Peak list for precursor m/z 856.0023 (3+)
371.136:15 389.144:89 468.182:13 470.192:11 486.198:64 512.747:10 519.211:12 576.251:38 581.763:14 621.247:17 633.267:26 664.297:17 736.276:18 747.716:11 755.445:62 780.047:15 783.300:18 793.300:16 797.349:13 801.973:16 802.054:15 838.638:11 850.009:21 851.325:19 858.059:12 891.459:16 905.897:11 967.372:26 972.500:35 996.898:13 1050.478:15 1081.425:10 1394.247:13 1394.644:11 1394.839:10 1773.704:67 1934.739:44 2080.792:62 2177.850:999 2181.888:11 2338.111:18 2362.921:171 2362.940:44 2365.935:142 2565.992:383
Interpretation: SDWPFC[+57.0215]SDEDWNYKC[+57.0215]PSGC[+57.0215]R
Est. probability: 0.90
Mods: carbamidomethylation on C6, carbamidomethylation on C15 and carbamidomethylation on C19
Elemental formula: C109H148N30O37S3
Share of listed intensity explained: 69%
Backbone bonds with an ion: 7 of 19
Neutral mass: 2564.985 Da
Specificity: one end was not made by the enzyme
Peak identities: 371.136 [b3-H2O]; 389.144 [b3]; 468.182 [b4-H2O]; 486.198 [b4]; 576.251 [y5]; 633.267 [b5]; 664.297 [y10²⁺]; 736.276 [y6]; 793.300 [b6]; 850.009 [precursor-H2O³⁺]; 967.372 [y15²⁺]; 1773.704 [y14]; 2080.792 [y16]; 2177.850 [y17]; 2565.992 [precursor]

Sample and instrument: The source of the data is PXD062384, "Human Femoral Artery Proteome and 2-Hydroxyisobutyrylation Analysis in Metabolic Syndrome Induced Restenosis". Sample origin: Homo sapiens. Protein digestion was performed with trypsin. Which instrument? timsTOF Pro. Charge deconvolution was applied to those fragments whose charge was readable.